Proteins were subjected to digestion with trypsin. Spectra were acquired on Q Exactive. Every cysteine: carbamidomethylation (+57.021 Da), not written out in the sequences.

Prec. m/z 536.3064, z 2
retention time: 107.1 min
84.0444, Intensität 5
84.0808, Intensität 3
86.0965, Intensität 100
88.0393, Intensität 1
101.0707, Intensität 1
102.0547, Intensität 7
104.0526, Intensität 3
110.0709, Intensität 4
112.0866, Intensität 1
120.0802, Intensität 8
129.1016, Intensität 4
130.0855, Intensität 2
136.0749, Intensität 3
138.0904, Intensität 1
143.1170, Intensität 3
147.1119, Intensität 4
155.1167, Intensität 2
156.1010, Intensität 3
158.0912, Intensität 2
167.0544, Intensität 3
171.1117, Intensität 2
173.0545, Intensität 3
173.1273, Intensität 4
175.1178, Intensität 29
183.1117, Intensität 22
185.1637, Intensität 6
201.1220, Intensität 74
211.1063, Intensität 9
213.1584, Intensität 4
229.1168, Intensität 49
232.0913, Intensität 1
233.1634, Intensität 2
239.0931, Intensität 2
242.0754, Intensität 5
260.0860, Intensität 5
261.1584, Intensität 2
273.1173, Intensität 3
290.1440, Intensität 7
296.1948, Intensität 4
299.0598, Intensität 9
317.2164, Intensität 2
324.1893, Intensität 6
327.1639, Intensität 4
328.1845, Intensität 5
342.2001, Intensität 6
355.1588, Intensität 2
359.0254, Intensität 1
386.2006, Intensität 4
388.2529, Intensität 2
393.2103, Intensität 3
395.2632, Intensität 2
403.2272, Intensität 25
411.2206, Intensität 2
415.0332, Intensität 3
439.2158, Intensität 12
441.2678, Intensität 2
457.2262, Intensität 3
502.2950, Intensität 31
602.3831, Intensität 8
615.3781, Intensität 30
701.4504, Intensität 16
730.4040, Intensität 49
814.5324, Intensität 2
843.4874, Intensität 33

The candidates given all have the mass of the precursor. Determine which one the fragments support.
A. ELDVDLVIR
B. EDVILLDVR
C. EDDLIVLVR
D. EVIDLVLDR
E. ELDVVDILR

EVIDLVLDR, choice D.

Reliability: very strong, 99%
Assigned peaks: 86.0965 immonium L/I; 201.1220 a2; 730.4040 y6; 229.1168 b2; 843.4874 y7; 502.2950 y4; 615.3781 y5; 175.1178 y1; 403.2272 y3; 439.2158 b4-18; 211.1063 b2-18; 290.1440 y2; 102.0547 a1; 324.1893 b3-18; 185.1637 int(VI-28); 342.2001 b3; 84.0444 immonium E-18; 328.1845 int(VID); 386.2006 y3-17; 213.1584 int(VI); 273.1173 y2-17; 457.2262 b4; 441.2678 int(VIDL); 158.0912 y1-17; 112.0866 immonium R-17; 88.0393 immonium D